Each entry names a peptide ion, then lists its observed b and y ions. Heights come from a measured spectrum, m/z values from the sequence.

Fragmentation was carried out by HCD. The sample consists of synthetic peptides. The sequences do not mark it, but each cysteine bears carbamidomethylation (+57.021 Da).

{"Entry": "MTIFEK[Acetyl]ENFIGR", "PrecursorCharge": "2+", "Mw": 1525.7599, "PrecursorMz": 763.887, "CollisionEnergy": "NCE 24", "moz": [175.119,232.140,233.095,345.224,346.180,453.246,492.293,493.248,517.767,591.301,606.336,622.291,647.843,698.367,735.378,792.396,905.484,921.439,1034.526,1181.595,1294.679,1295.634,1395.727], "intensity": [70,559,260,220,180,20,140,90,50,420,260,80,460,80,410,80,519,60,619,999,200,110,40], "ann": ["y1","y2","b2","y3","b3","y7 2+","y4","b4","y8 2+","y9 2+","y5","b5","y10 2+","y11 2+","y6","b6","y7","b7","y8","y9","y10","b10","y11"]}

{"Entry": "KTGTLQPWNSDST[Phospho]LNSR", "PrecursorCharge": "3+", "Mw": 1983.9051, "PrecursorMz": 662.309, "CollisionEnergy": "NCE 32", "moz": [175.119,262.151,315.184,376.194,489.278,501.303,629.362,678.783,726.414,757.324,872.351,912.494,959.383,1073.426], "intensity": [130,100,50,270,290,170,999,100,90,100,130,150,270,270], "ann": ["y1","y2","b6 2+","y3","y4","b5","b6","y11 2+","b7","y6","y7","b8","y8","y9"]}

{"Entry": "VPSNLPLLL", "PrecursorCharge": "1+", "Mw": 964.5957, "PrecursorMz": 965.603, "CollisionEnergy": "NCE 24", "moz": [197.128,245.186,398.203,455.323,511.287,568.407,608.340,682.450,721.424,769.482,834.508,866.535], "intensity": [10,20,60,490,999,70,50,20,280,20,759,90], "ann": ["b2","y2","b4","y4","b5","y5","b6","y6","b7","y7","b8","y8"]}

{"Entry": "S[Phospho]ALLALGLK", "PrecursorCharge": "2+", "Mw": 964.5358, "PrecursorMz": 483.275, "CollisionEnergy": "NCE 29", "moz": [147.113,239.043,260.197,317.218,352.127,364.257,430.302,501.340,614.424,727.508,798.545], "intensity": [70,40,20,110,140,60,120,420,999,240,70], "ann": ["y1","b2","y2","y3","b3","y7 2+","y4","y5","y6","y7","y8"]}